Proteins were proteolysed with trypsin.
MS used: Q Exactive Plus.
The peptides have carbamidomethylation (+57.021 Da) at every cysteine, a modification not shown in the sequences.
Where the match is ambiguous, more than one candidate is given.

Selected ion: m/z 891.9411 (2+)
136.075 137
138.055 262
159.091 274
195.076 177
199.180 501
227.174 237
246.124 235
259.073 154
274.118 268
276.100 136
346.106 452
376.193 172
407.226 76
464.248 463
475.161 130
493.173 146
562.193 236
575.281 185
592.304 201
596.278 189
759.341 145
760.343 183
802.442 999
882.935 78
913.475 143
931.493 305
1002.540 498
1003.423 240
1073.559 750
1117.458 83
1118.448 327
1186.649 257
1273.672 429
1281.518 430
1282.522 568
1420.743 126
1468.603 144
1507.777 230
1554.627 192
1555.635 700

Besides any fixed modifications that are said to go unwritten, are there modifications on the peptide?
Yes, oxidation on M2.

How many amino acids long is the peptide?
The peptide is 16 residues long.

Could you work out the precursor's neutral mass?
M = (m/z − 1.00728) × 2 = 1781.868 Da.

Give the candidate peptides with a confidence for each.
QM[Oxidation]SFSLAAEPIQGPYK
Confidence: very strong
Alternatives: none in contention

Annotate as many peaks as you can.
y3 407.226
y4 464.248
y5 592.304
y7 802.442
y8 931.493
y10 1073.559
y11 1186.649
y12 1273.672
y13 1420.743
y14 1507.777
b2 276.100
y5-NH3 575.281
y8-H2O 913.475
b2-NH3 259.073
b3-NH3 346.106
b4-NH3 493.173
precursor-H2O²⁺ 882.935
imm(Y) 136.075

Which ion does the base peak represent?
That's y7 at m/z 802.442, in other words the last 7 residues (PIQGPYK), charge 1+.

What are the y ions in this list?
y3, y4, y5, y7, y8, y10, y11, y12, y13 and y14.

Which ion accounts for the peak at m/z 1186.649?
What appears at m/z 1186.649 is y11, namely the last 11 residues (LAAEPIQGPYK), charge 1+.

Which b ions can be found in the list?
b2.